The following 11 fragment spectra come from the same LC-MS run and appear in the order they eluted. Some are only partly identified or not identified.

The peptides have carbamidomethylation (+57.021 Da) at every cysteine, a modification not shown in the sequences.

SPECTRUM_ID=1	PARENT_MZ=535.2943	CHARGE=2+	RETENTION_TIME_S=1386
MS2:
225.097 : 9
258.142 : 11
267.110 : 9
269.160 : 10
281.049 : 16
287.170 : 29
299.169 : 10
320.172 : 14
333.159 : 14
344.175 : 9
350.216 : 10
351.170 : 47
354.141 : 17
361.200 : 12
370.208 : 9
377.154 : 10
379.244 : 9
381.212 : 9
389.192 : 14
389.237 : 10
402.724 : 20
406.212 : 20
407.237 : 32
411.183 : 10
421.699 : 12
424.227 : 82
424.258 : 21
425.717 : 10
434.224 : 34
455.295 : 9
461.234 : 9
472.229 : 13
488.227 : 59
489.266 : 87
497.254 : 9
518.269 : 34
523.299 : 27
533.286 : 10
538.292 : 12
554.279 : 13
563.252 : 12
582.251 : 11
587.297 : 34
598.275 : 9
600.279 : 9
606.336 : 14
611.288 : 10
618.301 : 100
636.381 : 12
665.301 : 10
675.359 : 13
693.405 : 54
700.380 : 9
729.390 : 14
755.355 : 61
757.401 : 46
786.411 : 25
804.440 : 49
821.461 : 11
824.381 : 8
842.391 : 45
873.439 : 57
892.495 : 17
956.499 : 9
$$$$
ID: IAQGLVHM[+15.9949]GK - good
Peak identities:
  351.170 y(3) +M[+15.9949]GK
  488.227 y(4) +H
  587.297 y(5) +V
  700.380 y(6) +L
  757.401 y(7) +G
  956.499 y(9) +AQ
  370.208 b(4)
  287.170 y(3)-CH4SO
  333.159 y(3)-H2O
  424.227 y(4)-CH4SO
  523.299 y(5)-CH4SO
  636.381 y(6)-CH4SO
  693.405 y(7)-CH4SO
  821.461 y(8)-CH4SO
  892.495 y(9)-CH4SO

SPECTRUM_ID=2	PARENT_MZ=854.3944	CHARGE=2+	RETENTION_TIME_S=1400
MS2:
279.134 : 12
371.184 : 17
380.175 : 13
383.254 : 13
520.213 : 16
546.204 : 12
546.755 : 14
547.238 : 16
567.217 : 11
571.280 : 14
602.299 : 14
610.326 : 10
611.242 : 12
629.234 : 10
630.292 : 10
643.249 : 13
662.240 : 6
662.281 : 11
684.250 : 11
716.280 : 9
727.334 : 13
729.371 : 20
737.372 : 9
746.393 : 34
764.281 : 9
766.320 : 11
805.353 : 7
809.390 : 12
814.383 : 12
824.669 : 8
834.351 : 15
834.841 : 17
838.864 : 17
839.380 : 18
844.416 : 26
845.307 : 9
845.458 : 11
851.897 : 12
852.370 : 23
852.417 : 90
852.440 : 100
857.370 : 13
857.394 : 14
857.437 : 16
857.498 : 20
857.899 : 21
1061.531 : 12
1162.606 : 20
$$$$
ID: DSVDETSEVPHVEHK - good
Peak identities:
  746.393 y(6)
  845.458 y(7) +V
  1061.531 y(9) +SE
  1162.606 y(10) +T
  546.204 b(5)
  729.371 y(6)-NH3
  629.234 b(6)-H2O
  716.280 b(7)-H2O
  845.307 b(8)-H2O

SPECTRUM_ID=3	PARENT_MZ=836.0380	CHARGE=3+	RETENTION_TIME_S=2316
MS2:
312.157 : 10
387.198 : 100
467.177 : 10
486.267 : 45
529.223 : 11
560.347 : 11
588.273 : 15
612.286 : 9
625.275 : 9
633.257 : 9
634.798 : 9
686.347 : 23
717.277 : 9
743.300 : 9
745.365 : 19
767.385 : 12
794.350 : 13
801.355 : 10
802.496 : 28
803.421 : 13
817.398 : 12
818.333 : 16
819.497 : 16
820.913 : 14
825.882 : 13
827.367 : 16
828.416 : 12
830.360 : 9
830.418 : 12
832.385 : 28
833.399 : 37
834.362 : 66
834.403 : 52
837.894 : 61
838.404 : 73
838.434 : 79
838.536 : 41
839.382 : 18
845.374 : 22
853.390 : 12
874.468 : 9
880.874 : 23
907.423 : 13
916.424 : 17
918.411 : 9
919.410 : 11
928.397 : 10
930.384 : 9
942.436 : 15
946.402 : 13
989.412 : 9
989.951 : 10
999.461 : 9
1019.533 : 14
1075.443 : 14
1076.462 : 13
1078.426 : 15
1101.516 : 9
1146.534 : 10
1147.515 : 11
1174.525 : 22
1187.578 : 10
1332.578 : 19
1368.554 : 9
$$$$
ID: EQTGESNVTEVGEADNTCVVPDR - good
Peak identities:
  387.198 y(3) +PDR
  486.267 y(4) +V
  745.365 y(6) +CV
  1146.534 y(10)
  1332.578 y(12) +GE
  845.374 b(8)
  946.402 b(9) +T
  1075.443 b(10) +E
  1174.525 b(11) +V
  828.416 y(7)-H2O
  942.436 y(8)-H2O
  827.367 b(8)-H2O
  928.397 b(9)-H2O
  918.411 a(9)
  830.360 parent-NH3^3
  312.157 internal VPD

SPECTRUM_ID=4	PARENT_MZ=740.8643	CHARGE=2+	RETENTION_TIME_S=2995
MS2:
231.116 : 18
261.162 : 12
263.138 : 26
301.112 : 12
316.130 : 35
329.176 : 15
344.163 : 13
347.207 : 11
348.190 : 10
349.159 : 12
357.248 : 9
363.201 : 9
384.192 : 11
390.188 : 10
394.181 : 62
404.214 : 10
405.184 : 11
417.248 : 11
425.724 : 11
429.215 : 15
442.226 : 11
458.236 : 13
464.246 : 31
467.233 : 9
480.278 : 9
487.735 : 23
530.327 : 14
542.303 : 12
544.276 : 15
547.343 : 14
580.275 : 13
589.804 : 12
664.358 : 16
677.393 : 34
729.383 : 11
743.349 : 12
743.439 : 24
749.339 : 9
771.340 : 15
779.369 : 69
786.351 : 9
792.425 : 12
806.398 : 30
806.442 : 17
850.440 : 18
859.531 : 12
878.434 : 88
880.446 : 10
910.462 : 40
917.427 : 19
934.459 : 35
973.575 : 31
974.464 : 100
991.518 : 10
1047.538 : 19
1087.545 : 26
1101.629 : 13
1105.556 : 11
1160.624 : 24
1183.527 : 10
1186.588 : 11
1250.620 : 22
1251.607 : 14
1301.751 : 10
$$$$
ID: MVYLPM[+15.9949]SYLYGK - good
Peak identities:
  480.278 y(4)
  974.464 y(8)
  487.735 y(8)^2
  1087.545 y(9) +L
  544.276 y(9)^2
  1250.620 y(10) +Y
  231.116 b(2) +MV
  394.181 b(3) +Y
  910.462 y(8)-CH4SO
  771.340 internal PM[+15.9949]SYLY

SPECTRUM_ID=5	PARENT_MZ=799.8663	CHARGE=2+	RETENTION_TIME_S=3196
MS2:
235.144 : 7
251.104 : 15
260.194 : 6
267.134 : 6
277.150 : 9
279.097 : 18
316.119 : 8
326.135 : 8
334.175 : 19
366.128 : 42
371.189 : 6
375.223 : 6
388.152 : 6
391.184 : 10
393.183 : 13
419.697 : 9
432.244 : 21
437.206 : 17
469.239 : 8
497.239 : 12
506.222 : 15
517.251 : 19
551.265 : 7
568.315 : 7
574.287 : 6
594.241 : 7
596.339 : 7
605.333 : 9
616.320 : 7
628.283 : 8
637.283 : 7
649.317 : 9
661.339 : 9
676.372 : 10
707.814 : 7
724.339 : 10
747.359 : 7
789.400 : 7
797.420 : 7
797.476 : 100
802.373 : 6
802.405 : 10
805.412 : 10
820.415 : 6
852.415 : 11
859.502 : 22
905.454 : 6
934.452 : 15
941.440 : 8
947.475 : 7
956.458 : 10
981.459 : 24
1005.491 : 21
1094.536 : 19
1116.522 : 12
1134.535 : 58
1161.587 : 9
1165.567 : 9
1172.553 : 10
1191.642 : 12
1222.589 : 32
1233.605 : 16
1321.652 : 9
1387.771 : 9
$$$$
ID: SDYVEAEEALVDMK - firm
Peak identities:
  393.183 y(3) +DMK
  605.333 y(5) +LV
  676.372 y(6) +A
  805.412 y(7) +E
  934.452 y(8) +E
  1005.491 y(9) +A
  1134.535 y(10) +E
  1233.605 y(11) +V
  366.128 b(3) +SDY
  594.241 b(5) +VE
  1116.522 y(10)-H2O

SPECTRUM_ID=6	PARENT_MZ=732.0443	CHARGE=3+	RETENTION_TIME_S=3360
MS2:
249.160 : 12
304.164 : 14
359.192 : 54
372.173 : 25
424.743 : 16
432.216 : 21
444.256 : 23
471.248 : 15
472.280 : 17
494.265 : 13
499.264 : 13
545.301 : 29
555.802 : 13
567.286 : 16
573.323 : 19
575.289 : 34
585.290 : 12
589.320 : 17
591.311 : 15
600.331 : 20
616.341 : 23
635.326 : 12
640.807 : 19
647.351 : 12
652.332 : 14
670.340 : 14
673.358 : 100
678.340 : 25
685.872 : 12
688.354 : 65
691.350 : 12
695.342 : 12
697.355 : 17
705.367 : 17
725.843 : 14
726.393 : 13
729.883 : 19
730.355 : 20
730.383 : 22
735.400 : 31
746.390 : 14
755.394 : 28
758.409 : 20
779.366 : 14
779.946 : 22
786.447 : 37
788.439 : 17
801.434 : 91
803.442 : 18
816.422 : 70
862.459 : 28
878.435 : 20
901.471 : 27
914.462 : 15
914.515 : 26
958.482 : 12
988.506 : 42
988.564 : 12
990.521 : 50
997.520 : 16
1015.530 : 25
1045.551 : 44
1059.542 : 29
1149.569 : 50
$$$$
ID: VHHFTLLDGEMIIDTLPDK - firm
Peak identities:
  359.192 y(3) +PDK
  472.280 y(4) +L
  573.323 y(5) +T
  688.354 y(6) +D
  801.434 y(7) +I
  914.515 y(8) +I
  1045.551 y(9) +M
  730.383 y(13)^2
  735.400 b(6)
  424.743 b(7)^2 +L
  1149.569 b(10) +DGE
  575.289 b(10)^2
  640.807 b(11)^2 +M
  697.355 b(12)^2 +I
  670.340 y(6)-H2O
  499.264 internal HFTL

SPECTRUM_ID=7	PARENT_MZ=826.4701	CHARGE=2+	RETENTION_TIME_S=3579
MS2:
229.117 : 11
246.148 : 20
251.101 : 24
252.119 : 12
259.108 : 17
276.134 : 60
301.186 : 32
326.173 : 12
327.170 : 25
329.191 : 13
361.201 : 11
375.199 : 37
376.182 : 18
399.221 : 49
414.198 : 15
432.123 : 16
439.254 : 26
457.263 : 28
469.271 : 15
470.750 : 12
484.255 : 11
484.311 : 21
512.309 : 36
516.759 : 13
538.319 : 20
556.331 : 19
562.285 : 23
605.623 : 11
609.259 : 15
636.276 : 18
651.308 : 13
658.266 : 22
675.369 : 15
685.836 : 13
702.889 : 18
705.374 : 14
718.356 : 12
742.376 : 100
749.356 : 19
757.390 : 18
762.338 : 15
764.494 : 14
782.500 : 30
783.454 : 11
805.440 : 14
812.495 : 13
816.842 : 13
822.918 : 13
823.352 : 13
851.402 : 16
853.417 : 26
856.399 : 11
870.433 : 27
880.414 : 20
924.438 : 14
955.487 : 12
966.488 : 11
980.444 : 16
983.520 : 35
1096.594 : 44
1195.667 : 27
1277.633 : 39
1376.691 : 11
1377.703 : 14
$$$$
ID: ETLLVLLQPDGTAPGK - good
Peak identities:
  301.186 y(3) +PGK
  742.376 y(8)
  870.433 y(9) +Q
  983.520 y(10) +L
  1096.594 y(11) +L
  1195.667 y(12) +V
  457.263 b(4)
  556.331 b(5) +V
  782.500 b(7) +LL
  966.488 y(10)-NH3
  326.173 b(3)-H2O
  439.254 b(4)-H2O
  538.319 b(5)-H2O
  764.494 b(7)-H2O

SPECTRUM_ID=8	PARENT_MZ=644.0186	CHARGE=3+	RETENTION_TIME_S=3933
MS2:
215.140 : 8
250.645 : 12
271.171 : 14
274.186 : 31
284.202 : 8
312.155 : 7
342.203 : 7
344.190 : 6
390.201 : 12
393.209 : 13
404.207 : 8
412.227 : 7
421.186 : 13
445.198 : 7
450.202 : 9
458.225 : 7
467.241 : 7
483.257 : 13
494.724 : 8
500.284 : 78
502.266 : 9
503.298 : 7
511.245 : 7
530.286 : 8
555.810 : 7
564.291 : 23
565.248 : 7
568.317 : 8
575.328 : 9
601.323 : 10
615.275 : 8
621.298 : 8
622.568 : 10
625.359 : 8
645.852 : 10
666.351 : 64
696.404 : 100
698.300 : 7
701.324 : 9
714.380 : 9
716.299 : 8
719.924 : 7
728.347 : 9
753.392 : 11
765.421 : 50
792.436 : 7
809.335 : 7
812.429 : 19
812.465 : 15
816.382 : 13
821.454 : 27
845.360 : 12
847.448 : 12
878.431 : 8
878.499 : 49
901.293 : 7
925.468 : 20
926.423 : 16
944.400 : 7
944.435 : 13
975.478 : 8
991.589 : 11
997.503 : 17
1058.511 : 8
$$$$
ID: YLQGLFVLANDPVPEVR - good
Peak identities:
  274.186 y(2) +VR
  500.284 y(4) +PE
  250.645 y(4)^2
  696.404 y(6) +PV
  925.468 y(8) +ND
  575.328 b(5)
  821.454 b(7) +FV
  483.257 y(4)-NH3
  312.155 internal DPV

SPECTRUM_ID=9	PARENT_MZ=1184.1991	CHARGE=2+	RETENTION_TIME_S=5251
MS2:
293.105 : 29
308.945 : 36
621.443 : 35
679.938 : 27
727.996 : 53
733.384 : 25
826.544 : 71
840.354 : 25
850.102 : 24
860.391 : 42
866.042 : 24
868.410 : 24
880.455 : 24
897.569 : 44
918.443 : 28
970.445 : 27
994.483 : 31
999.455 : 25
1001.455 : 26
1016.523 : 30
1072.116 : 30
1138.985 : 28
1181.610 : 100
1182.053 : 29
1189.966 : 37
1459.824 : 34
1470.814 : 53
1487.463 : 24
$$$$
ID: LLPLLASSLEFGSAAAPALTALLK - tentative
Peak identities:
  826.544 y(8)
  897.569 y(9) +A
  1459.824 y(15)
  621.443 b(6)
  1470.814 b(15)

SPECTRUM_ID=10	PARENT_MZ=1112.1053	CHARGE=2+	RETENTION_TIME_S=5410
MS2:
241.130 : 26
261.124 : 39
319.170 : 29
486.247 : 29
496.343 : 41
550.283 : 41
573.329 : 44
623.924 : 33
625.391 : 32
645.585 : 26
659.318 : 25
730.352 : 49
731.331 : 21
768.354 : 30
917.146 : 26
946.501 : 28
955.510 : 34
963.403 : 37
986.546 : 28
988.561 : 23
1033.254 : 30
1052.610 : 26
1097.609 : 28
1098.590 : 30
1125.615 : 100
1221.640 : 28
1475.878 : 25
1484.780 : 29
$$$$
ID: ALVIVEDTNAVLAALASSFYR - good
Peak identities:
  659.318 y(5)
  730.352 y(6) +A
  1098.590 y(10)
  625.391 b(6)
  955.510 b(9) +DTN
  1125.615 b(11) +AV

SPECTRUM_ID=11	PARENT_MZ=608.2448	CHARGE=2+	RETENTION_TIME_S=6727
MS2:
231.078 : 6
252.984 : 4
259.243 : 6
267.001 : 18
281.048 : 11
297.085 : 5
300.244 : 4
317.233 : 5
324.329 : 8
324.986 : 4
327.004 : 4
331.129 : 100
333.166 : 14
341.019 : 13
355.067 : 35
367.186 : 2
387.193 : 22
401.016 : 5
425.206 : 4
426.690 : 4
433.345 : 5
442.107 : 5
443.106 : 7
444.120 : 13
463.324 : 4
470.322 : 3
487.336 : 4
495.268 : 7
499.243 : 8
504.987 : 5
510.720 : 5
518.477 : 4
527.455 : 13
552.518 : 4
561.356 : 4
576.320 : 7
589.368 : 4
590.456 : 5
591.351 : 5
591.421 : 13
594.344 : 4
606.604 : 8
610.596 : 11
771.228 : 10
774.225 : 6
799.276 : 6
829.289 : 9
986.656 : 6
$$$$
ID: EKEM[+15.9949]CESMR - tentative; EKEMCESM[+15.9949]R - speculative
Peak identities for the first candidate:
  829.289 y(6)
  387.193 b(3) +EKE

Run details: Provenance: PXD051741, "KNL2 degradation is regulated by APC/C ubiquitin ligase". Sample origin: Arabidopsis thaliana. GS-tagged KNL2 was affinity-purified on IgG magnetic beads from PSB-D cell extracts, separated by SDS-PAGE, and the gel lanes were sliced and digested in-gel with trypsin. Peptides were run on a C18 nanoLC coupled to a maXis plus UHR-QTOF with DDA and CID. The sample: extract: IgG bead affinity purification, in-gel tryptic digest. enzyme=trypsin. Instrument used: maXis.